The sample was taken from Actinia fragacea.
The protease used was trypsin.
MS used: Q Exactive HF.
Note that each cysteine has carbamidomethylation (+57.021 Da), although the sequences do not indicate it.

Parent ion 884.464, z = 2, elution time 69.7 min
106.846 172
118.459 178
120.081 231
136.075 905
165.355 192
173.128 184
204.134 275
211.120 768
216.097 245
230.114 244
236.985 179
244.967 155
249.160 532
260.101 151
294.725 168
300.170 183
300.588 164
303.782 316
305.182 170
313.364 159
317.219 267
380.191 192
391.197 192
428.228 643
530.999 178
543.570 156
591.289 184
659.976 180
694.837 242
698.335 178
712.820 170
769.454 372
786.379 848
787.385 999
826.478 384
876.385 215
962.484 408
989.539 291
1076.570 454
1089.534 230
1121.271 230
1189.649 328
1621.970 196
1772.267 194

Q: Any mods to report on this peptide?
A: Negative.

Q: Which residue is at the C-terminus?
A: Lysine (K).

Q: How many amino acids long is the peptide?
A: 17 residues.

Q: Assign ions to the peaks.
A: y2 +GK = 204.134 | y3 +L = 317.219 | y8 = 769.454 | y9 +G = 826.478 | y10 +Y = 989.539 | y11 +S = 1076.570 | y12 +L = 1189.649 | b3 +LYN = 391.197 | a2 = 249.160 | Y immonium = 136.075

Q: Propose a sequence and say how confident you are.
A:
  LYNTSLSYGPAGNLLGK | 99%

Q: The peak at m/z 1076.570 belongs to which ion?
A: m/z 1076.570 corresponds to y11, i.e. the last 11 residues (SYGPAGNLLGK), charge 1+.

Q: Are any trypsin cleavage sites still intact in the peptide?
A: Zero.